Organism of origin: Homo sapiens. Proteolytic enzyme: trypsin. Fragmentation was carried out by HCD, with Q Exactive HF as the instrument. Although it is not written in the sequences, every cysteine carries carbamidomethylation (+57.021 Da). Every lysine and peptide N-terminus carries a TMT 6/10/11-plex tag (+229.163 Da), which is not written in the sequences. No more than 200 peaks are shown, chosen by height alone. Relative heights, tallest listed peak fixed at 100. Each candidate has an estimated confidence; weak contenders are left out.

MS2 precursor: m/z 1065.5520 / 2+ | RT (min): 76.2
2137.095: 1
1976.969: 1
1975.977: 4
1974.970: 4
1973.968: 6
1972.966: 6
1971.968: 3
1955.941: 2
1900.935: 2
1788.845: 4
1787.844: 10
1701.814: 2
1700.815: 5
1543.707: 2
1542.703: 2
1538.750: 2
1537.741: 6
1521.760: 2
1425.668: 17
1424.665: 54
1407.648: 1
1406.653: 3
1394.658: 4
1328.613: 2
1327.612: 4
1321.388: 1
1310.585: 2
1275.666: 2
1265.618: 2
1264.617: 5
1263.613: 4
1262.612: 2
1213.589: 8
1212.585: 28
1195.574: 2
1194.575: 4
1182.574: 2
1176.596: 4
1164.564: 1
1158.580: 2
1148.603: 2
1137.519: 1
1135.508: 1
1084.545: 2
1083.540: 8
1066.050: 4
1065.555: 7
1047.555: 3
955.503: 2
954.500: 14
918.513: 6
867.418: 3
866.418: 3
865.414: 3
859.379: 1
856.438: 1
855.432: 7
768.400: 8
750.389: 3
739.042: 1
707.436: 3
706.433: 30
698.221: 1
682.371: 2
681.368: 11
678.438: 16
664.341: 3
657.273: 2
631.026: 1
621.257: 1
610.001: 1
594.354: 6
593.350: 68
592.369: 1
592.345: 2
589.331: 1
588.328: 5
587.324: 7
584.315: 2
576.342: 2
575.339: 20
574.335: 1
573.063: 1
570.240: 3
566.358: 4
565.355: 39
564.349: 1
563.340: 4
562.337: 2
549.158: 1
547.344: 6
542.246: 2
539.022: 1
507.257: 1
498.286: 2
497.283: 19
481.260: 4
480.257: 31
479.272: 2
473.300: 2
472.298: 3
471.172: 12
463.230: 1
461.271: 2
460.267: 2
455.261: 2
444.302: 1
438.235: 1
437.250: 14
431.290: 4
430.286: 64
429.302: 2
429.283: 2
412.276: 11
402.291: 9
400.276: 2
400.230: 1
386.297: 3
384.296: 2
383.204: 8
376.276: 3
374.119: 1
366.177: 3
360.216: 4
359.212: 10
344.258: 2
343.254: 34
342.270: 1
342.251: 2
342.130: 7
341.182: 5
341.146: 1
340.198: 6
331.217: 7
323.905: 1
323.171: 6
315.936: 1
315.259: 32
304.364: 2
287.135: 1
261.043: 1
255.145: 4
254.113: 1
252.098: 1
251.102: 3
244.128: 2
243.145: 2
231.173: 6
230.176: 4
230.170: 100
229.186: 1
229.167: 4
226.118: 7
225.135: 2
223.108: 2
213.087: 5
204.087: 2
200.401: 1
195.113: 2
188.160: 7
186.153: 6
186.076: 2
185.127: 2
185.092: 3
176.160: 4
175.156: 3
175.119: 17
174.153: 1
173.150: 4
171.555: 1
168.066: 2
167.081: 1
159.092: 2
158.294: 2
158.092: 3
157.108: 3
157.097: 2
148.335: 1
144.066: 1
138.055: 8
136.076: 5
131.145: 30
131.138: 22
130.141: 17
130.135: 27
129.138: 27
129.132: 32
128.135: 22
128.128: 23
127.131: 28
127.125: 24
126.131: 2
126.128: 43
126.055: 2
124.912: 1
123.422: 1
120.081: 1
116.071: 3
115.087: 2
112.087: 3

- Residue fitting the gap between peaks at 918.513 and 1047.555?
  The observed gap, 129.042, agrees with the residue mass of glutamate (E), 129.043.

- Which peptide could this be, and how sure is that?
  ISYIPDEEVSSPSPPQR
Certainty: 99%
Runners-up: none

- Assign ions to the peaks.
  112.087 immonium R-NH3, 126.128 reporter, 126.131 reporter, 127.125 reporter, 127.131 reporter, 128.128 reporter, 128.135 reporter, 129.132 reporter, 129.138 reporter, 130.135 reporter, 130.141 reporter, 131.138 reporter, 131.145 reporter, 136.076 immonium Y, 157.097 SP-CO internal, 157.108 y1-H2O, 158.092 y1-NH3, 167.081 SP-H2O internal, 175.119 y1, 185.092 SP internal, 195.113 PP internal, 213.087 PD internal, 223.108 SY-CO internal, 226.118 PQ internal, 230.170 tag ion, 231.173 tag ion M+1, 251.102 SY internal, 315.259 a1, 323.171 PPQ internal, 342.130 PDE internal, 343.254 b1, 344.258 b1 M+1, 374.119 DEE internal, 383.204 y3-NH3, 400.230 y3, 402.291 a2, 412.276 b2-H2O, 430.286 b2, 431.290 b2 M+1, 471.172 PDEE internal, 479.272 y4-H2O, 480.257 y4-NH3, 481.260 y4-NH3 M+1, 497.283 y4, 498.286 y4 M+1, 507.257 PSPPQ internal, 565.355 a3, 566.358 a3 M+1, 570.240 PDEEV internal, 575.339 b3-H2O, 576.342 b3-H2O M+1, 584.315 y5, 593.350 b3, 594.354 b3 M+1, 657.273 PDEEVS internal, 664.341 y6-NH3, 678.438 a4, 681.368 y6, 682.371 y6 M+1, 706.433 b4, 707.436 b4 M+1, 750.389 y7-H2O, 768.400 y7, 855.432 y8, 856.438 y8 M+1, 918.513 b6, 954.500 y9, 955.503 y9 M+1, 1047.555 b7, 1065.555 precursor²⁺, 1066.050 precursor²⁺ M+1, 1083.540 y10, 1084.545 y10 M+1, 1148.603 a8, 1158.580 b8-H2O, 1176.596 b8, 1194.575 y11-H2O, 1195.574 y11-H2O M+1, 1212.585 y11, 1213.589 y11 M+1, 1275.666 b9, 1310.585 y12-NH3, 1327.612 y12, 1328.613 y12 M+1, 1406.653 y13-H2O, 1407.648 y13-H2O M+1, 1424.665 y13, 1425.668 y13 M+1, 1537.741 y14, 1538.750 y14 M+1, 1700.815 y15, 1701.814 y15 M+1, 1787.844 y16, 1788.845 y16 M+1

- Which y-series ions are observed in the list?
  y1, y3, y4, y5, y6, y7, y8, y9, y10, y11, y12, y13, y14, y15 and y16.